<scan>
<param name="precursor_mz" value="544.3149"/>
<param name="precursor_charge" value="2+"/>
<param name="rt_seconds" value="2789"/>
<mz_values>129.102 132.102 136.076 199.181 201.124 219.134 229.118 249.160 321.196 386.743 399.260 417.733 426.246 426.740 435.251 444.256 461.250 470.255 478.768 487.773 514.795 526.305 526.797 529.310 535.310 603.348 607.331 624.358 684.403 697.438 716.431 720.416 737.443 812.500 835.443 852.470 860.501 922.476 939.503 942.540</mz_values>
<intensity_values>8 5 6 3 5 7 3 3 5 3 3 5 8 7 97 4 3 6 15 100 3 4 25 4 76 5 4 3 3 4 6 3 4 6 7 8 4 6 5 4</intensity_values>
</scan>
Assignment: QSRIRIDSL 99%
Calculated monoisotopic mass: 1086.6146 Da | Bond coverage: 5 of 8 | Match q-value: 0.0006 | Organism: Homo sapiens | Observed mass: 1086.615 Da | Order not fixed by the main ion series: Q1-R3, I6-D7
Annotation:
* 132.102 = y1
* 201.124 = y2-H2O
* 219.134 = y2
* 229.118 = int ID
* 321.196 = b5++
* 426.246 = b7-H2O++
* 426.740 = b7-NH3++
* 435.251 = b7++
* 470.255 = b8-NH3++
* 478.768 = b8++
* 535.310 = precursor-H2O++
* 603.348 = y5
* 624.358 = b5-NH3
* 716.431 = y6
* 737.443 = b6-NH3
* 852.470 = b7-NH3
* 939.503 = b8-NH3
* 942.540 = y8-NH3

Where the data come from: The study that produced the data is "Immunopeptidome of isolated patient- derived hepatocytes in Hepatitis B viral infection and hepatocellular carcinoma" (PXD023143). The sample derives from Homo sapiens. Recorded for this sample: extract: HLA-I bound peptides (immunoprecipitation). Measurement was carried out with no protease digestion. Spectra were acquired by HCD fragmentation; the instrument was Orbitrap Fusion Lumos.